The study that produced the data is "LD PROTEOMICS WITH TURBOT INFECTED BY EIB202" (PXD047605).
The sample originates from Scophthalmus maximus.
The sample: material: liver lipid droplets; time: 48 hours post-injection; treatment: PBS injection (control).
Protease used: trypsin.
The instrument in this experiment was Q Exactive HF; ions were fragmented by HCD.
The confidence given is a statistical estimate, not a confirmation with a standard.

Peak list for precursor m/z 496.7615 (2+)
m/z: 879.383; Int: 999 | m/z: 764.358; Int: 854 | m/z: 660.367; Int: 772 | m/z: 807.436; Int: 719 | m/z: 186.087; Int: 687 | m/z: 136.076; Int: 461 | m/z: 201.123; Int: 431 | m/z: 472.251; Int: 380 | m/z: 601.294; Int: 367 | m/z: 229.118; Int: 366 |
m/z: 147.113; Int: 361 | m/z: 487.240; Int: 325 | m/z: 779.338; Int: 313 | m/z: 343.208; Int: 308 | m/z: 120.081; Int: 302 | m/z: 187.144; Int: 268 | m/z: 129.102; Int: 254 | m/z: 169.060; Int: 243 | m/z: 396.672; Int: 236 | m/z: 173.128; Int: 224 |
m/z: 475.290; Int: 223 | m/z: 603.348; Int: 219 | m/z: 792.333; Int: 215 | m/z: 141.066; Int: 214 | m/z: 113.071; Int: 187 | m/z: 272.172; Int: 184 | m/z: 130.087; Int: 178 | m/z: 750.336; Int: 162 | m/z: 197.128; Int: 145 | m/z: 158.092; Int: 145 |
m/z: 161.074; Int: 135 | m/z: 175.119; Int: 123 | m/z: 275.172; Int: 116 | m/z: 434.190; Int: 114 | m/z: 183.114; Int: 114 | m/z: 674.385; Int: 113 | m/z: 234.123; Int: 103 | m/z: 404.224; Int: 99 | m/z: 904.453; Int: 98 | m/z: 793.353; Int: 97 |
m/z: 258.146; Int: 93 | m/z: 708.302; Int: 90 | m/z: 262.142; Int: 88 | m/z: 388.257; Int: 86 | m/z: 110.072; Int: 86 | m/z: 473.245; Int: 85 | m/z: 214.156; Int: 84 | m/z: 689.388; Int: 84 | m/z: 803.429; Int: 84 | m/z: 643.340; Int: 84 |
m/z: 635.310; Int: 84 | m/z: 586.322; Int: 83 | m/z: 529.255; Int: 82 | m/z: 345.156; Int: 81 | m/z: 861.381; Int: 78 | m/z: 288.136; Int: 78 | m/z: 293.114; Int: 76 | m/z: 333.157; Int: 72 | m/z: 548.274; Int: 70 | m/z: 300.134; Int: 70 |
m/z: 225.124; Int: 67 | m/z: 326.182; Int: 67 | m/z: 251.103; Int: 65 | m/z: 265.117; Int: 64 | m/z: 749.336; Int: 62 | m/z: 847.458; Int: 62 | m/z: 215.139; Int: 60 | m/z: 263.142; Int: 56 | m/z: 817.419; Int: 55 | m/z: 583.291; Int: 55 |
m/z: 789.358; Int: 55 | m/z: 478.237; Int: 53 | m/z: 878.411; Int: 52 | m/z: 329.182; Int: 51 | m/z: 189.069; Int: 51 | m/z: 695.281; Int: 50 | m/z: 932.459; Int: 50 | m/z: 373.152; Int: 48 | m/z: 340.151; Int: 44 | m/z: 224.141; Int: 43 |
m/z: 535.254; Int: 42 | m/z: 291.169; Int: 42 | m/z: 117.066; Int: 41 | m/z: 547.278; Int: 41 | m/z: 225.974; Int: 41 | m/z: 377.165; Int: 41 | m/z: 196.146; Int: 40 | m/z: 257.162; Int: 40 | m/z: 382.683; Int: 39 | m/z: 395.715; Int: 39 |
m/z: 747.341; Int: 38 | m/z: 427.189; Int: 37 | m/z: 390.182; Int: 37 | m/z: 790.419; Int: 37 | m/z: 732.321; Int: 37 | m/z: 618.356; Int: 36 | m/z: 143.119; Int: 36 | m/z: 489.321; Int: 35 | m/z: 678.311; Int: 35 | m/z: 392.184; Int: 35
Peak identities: 120.08 is Imm-F, 129.10 is y1-H2O, 130.09 is y1-NH3, 147.11 is y1, 158.09 is a2, 169.06 is b2-NH3, 186.09 is b2, 257.16 is y2-H2O, 258.15 is y2-NH3, 275.17 is y2, 329.18 is internal-QSL, 333.16 is b3, 373.15 is b4-NH3, 388.26 is y3, 390.18 is b4, 395.72 is y7-NH3^2+, 404.22 is y7^2+, 475.29 is y4, 586.32 is y5-NH3, 603.35 is y5, 643.34 is y6-NH3, 660.37 is y6, 790.42 is y7-NH3, 807.44 is y7, 904.45 is y8-NH3
Possible sequences:
* ANFGQSLQK - 0.99
Modifications: none
Calculated mass: 991.5087 Da
Measured neutral mass: 991.508 Da